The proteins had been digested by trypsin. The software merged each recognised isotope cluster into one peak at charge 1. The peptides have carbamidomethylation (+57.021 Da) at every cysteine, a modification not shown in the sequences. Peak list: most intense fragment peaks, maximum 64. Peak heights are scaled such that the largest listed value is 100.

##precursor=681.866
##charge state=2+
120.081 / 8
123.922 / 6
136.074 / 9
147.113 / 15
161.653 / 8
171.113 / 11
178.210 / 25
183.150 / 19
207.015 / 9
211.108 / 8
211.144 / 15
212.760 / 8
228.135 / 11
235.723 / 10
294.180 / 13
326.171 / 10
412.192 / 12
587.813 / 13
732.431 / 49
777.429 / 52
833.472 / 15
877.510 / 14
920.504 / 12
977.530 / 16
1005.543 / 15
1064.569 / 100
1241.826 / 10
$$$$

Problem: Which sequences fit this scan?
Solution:
1) LGQSGSTPLDLFK 0.99

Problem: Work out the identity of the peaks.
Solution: 1064.569 [y10]; 732.431 [y6]; 183.150 [internal-PL-CO]; 977.530 [y9]; 147.113 [y1]; 833.472 [y7]; 211.144 [internal-PL]; 294.180 [y2]; 587.813 [y11-H2O(2+)]; 920.504 [y8]; 171.113 [b2]; 326.171 [internal-PLD]; 120.081 [Imm-F]

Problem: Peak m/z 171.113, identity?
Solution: m/z 171.113 is identified as b2, representing the first 2 residues (LG), charge 1+.

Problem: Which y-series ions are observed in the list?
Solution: y1, y2, y6, y7, y8, y9 and y10.

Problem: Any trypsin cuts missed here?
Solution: None.

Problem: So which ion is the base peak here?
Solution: m/z 1064.569 is due to y10, that is, the last 10 residues (SGSTPLDLFK), charge 1+.